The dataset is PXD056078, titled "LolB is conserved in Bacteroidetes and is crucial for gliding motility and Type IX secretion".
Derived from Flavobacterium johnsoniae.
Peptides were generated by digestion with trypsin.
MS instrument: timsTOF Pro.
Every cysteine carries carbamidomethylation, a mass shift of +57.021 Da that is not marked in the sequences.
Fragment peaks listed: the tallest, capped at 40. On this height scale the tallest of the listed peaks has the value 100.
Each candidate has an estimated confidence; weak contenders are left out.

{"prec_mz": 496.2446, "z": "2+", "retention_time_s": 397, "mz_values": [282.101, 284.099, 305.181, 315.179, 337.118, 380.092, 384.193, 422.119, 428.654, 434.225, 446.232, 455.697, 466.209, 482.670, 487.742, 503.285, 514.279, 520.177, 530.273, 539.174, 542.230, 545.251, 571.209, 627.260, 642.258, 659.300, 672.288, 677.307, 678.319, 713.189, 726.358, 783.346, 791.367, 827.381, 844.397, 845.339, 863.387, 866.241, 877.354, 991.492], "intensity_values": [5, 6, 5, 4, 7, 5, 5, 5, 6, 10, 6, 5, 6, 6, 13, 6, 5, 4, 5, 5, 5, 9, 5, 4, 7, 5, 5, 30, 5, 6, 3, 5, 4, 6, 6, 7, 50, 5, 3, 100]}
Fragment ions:
- y3, 305.18
- y4, 434.23
- y6, 677.31
- y7, 863.39
- b2, 315.18
- y5-H2O, 545.25
- y6-H2O, 659.30
Top hit: KWNEETGK - 0.98
Modified residues: none | Mass error: -2.4 ppm | Explained intensity: 29% | Bond coverage: 4 of 7 | Source protein: CarboxypepD_reg-like domain-containing protein (SAMN05444388_103111, A0A1M5KKC6) | Position in protein: 472-479 | Organism: Flavobacterium johnsoniae | Neutral mass: 990.475 Da | Residues the ladder does not order: N3-E4, T6-K8